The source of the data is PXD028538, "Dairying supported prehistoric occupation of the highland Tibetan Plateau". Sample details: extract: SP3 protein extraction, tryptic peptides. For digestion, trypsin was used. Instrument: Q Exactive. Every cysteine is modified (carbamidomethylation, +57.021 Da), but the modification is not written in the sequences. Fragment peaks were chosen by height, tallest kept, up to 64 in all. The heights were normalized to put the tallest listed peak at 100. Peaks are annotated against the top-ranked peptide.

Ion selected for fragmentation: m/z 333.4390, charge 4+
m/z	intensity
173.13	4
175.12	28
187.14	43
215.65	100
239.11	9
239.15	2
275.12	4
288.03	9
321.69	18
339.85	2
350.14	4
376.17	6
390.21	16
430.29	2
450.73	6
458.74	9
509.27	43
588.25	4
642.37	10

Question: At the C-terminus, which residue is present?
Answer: Arginine (R)

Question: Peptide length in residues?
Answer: Residues: 11.

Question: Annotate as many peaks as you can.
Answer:
* 175.12 = y1+ +R
* 430.29 = y3+ +VR
* 215.65 = y3++
* 642.37 = y5+ +PD
* 321.69 = y5++
* 390.21 = y6++ +H
* 458.74 = y7++ +H
* 509.27 = y8++ +T
* 339.85 = y8+++
* 173.13 = a2+
* 239.11 = internal TH
* 275.12 = internal HH
* 350.14 = internal HPD
* 376.17 = internal THH

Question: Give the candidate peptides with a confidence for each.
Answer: VTITHHPDVRR
Assignment confidence: high, 99%

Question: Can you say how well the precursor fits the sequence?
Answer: Calculated m/z 333.4389 implies an error of +0.2 ppm.

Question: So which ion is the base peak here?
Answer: The ion at m/z 215.65 is y3++, corresponding to the last 3 residues (VRR), charge 2+.

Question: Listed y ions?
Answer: y1, y3, y5, y6, y7 and y8.

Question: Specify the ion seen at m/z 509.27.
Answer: m/z 509.27 represents y8++, namely the last 8 residues (THHPDVRR), charge 2+.